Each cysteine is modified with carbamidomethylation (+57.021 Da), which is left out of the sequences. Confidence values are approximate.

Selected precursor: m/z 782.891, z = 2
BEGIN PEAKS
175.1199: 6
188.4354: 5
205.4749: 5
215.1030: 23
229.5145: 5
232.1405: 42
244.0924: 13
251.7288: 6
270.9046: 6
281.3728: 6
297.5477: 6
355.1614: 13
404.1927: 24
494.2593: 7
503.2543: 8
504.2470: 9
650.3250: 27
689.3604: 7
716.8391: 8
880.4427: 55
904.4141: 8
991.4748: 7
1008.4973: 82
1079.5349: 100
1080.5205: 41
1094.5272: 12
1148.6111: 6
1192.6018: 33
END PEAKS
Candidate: VDASLAQVMFVGDGR
Posterior probability: 0.99
Modifications: none
Elemental formula: C67H109N19O22S
Matched intensity: 73%
Cleavages seen: 10 of 14
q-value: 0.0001
Protein: Uncharacterized protein LOC113502290 isoform X1 (LOC113502290, A0A7E5WHH4)
Protein positions: 1625-1639
Identified fragments: 175.1199 y1, 215.1030 b2, 232.1405 y2, 355.1614 b4-H2O, 404.1927 y4, 503.2543 y5, 650.3250 y6, 880.4427 y8, 991.4748 y9-NH3, 1008.4973 y9, 1079.5349 y10, 1192.6018 y11

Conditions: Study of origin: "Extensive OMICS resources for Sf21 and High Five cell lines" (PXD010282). Organisms in this study: Spodoptera frugiperda and Trichoplusia ni. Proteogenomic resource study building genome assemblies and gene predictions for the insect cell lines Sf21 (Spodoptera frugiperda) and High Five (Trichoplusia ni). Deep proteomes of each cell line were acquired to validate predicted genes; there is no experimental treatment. Recorded for this sample: strain: High Five; material: cells; extract: tryptic peptides, high pH reversed-phase prefractionated; method: MaxQuant Andromeda peak list, HCD FTMS. Digestion enzyme: trypsin. The software merged each recognised isotope cluster into one peak at charge 1.